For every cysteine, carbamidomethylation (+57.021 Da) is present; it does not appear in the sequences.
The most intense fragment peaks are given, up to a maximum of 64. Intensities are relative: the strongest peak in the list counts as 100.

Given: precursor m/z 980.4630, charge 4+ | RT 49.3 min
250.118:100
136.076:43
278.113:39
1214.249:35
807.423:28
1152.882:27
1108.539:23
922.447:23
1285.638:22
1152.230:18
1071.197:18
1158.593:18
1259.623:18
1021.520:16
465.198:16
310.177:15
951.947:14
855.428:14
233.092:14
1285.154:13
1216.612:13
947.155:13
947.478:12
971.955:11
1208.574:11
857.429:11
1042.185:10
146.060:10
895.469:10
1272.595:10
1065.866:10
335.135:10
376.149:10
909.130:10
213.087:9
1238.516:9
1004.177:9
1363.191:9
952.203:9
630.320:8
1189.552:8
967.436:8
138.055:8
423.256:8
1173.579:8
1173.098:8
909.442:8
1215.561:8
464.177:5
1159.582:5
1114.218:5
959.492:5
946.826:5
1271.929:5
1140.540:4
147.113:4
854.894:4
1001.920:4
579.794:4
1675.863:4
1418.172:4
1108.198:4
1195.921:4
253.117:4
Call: NYGEDQSNGDLGVHSGEELQLTTTITHVDGPTEIYK via the M+1 peak
Posterior probability: 80%
Alternative assignments: NYGEDQSN[+0.9840]GDLGVHSGEELQLTTTITHVDGPTEIYK - 5%
Species: Homo sapiens
Explained peaks for the first candidate: Y immonium (136.08), y1 (147.11), a2 (250.12), b2 (278.11), y2 (310.18), b3 (335.14), y3 (423.26), b4 (464.18), y10 2+ (579.79), y11 2+ (630.32), y7 (807.42), y25 3+ (909.13), y8 (922.45), y26 3+ (946.83), y26 3+ isotope (947.16), y28 3+ (1004.18), y9 (1021.52), y29 3+ (1042.19), y30 3+ (1071.20), y32 3+ (1152.23), y10 (1158.59), y21 2+ (1173.10), y34 3+ (1214.25), y22 2+ (1216.61), y11 (1259.62), y23 2+ (1285.15), y25 2+ (1363.19), y15 (1675.86)

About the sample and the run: Sample organism: Homo sapiens. The proteins underwent trypsin digestion. Fragmentation: HCD.